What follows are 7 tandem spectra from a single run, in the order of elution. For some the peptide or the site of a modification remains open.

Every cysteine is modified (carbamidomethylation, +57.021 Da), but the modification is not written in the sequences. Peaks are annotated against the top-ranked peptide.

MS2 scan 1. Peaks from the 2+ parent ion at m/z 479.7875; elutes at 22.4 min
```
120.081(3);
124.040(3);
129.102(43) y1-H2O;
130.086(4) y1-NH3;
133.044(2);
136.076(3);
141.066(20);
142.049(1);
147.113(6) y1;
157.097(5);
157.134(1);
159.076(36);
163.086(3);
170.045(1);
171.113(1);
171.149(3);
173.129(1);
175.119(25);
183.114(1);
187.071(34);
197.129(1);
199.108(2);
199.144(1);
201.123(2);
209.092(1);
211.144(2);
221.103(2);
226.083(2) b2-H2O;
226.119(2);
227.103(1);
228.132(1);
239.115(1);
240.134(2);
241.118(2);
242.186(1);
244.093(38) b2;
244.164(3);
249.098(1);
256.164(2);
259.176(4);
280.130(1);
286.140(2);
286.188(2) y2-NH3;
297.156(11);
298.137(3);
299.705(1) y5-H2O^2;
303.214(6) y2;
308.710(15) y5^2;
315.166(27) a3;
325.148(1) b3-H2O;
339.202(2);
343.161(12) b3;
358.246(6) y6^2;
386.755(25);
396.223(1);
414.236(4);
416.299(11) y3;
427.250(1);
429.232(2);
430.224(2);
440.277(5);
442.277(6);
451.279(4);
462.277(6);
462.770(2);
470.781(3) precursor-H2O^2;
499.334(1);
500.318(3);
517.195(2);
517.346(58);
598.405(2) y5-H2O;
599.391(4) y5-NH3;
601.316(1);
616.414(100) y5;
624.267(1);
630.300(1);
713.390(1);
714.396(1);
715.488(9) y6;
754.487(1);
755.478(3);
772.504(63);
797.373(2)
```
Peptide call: DQVSILRK (uncertain)

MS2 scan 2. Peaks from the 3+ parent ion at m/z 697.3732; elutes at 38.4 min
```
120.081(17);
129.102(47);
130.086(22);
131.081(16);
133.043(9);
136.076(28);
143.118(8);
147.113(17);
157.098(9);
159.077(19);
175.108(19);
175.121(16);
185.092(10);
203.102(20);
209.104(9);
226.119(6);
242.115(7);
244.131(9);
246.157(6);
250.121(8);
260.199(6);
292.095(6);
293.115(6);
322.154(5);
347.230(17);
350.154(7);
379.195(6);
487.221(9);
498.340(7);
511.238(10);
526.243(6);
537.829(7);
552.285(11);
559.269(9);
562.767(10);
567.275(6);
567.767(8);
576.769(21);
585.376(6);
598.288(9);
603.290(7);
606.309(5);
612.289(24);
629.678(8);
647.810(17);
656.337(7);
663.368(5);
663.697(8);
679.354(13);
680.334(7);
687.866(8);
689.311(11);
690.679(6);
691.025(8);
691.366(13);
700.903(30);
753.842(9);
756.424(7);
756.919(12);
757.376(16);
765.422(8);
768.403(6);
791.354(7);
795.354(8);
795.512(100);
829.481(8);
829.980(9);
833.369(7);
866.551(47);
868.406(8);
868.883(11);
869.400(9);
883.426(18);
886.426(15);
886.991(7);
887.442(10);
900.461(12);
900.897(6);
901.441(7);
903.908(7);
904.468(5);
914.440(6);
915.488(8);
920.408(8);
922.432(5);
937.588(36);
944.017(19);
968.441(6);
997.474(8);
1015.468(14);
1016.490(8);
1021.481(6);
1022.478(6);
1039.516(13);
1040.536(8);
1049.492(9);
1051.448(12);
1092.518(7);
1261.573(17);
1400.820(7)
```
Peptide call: unknown

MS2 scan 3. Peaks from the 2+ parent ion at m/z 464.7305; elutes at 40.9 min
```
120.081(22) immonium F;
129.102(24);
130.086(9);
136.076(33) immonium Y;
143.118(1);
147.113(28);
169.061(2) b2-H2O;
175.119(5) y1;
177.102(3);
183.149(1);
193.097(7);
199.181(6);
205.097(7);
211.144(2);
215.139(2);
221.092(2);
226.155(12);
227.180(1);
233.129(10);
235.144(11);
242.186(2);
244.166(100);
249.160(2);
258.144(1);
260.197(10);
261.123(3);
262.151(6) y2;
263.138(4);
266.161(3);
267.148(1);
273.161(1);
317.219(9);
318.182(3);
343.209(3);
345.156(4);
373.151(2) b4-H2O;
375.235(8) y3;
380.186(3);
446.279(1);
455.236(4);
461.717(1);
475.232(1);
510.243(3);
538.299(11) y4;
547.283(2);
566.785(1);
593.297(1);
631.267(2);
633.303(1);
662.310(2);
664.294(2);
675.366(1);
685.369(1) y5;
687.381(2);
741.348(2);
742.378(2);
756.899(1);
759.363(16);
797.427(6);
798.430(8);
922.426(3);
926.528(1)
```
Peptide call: EGGFYLSR (secure)
Modifications: none
Calculated monoisotopic mass: 927.4450 Da
Error: +1.5 ppm
Apparently also in the isolation window: YVLPYPDRDEK/3 at m/z 465.57, with 147.113: y1 | 263.138: b2 | 547.283: y4 | 662.310: y5 | 759.363: y6 | 922.426: y7

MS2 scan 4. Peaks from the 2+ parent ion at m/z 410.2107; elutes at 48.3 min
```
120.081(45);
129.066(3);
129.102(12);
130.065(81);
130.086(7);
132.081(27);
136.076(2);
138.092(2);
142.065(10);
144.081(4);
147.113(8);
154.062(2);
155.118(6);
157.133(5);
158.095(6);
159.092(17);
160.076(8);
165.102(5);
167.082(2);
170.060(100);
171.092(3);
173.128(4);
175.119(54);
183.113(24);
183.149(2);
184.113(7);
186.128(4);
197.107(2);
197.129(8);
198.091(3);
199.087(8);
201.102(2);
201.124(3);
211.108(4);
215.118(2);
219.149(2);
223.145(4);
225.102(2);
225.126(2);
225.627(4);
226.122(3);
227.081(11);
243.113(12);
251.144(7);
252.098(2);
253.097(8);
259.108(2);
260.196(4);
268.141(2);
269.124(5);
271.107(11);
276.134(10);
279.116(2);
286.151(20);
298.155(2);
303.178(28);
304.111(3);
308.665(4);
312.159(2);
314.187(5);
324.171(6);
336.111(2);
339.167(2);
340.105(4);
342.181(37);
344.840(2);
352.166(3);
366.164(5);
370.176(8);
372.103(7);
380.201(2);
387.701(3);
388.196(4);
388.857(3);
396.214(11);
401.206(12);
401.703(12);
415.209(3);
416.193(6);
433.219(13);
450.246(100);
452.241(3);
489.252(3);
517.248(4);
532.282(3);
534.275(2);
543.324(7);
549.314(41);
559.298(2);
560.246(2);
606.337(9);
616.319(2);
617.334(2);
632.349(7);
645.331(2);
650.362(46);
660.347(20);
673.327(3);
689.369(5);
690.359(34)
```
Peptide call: none found

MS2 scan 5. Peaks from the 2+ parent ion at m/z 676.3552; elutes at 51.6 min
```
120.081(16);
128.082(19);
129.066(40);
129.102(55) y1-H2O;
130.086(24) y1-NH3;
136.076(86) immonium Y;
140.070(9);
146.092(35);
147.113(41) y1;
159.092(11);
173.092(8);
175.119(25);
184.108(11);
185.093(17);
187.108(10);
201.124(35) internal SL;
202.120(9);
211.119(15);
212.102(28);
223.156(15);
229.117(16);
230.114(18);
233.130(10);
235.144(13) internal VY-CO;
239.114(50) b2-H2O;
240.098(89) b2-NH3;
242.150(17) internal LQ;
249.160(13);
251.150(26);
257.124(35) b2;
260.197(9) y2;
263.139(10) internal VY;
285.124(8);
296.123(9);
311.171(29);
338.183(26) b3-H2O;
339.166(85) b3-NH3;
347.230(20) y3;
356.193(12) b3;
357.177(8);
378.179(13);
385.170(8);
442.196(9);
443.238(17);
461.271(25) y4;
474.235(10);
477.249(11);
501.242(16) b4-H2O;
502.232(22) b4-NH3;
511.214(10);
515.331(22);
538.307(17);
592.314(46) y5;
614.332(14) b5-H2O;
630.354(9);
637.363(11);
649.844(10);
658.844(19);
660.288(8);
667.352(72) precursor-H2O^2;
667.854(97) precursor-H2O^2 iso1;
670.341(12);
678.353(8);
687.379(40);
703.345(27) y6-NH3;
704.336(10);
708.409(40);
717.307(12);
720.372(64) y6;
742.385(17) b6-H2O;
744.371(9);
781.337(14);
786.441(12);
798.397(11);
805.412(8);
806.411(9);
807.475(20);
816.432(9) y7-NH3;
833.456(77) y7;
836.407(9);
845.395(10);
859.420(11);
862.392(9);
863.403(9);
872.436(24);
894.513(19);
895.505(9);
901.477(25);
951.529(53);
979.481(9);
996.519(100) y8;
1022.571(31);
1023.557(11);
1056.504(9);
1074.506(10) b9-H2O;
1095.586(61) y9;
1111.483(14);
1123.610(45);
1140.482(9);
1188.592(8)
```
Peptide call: QQVYLQMNSLK (secure)
Modifications: none
Calculated monoisotopic mass: 1350.6966 Da
Error: -0.5 ppm
Apparently also in the isolation window: QTTAGSVAVYLSR/2 at m/z 676.86, with 175.119: y1 | 230.114: b2 | 637.363: y5 | 708.409: y6 | 807.475: y7 | 951.529: y9 | 1022.571: y10 | 1123.610: y11

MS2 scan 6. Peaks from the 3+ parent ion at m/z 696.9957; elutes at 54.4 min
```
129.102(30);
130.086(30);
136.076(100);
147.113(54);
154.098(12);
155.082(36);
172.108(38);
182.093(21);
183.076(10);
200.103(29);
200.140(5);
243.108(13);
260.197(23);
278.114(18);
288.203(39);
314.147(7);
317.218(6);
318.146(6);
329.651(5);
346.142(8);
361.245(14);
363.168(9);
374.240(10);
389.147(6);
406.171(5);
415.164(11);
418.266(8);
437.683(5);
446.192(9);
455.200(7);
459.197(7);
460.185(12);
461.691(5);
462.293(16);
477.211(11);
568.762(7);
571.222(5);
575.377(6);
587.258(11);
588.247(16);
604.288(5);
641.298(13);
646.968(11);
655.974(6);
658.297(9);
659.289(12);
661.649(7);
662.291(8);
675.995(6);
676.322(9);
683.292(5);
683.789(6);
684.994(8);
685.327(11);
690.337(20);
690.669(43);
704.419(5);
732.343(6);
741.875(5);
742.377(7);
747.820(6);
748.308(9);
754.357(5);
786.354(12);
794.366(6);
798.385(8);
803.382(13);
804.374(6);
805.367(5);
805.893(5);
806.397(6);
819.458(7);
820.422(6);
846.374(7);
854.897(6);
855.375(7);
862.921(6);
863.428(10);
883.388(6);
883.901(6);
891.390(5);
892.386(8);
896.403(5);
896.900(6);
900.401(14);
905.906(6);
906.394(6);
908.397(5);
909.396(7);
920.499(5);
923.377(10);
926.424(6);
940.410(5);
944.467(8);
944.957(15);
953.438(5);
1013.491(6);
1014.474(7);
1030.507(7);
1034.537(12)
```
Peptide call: no peptide assigned

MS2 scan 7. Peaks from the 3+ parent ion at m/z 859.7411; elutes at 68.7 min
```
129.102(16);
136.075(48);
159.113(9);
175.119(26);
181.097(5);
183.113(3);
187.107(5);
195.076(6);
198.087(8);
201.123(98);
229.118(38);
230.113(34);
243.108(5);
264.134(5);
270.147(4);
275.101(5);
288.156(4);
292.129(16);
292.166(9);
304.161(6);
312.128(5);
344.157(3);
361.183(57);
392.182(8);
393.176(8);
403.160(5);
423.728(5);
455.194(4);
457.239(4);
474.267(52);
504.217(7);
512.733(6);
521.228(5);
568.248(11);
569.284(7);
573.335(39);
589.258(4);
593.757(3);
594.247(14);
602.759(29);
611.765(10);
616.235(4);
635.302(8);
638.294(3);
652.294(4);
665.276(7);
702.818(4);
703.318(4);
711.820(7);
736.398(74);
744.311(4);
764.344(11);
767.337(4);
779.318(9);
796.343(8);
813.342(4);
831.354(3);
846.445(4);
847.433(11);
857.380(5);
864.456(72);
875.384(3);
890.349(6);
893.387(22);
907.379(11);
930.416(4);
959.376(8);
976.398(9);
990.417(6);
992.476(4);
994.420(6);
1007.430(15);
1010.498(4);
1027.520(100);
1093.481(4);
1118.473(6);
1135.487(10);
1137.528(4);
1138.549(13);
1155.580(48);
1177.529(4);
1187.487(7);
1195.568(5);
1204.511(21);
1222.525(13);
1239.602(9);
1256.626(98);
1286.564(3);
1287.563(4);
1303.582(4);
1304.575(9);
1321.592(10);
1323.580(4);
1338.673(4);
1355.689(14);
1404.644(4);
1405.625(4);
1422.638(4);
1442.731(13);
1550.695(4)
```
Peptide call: no peptide assigned

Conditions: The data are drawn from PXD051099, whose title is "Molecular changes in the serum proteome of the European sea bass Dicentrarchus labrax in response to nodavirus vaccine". Origin (species): Dicentrarchus labrax. Sample conditions: material: blood serum. The protease used was trypsin. Instrument | Orbitrap Exploris 480.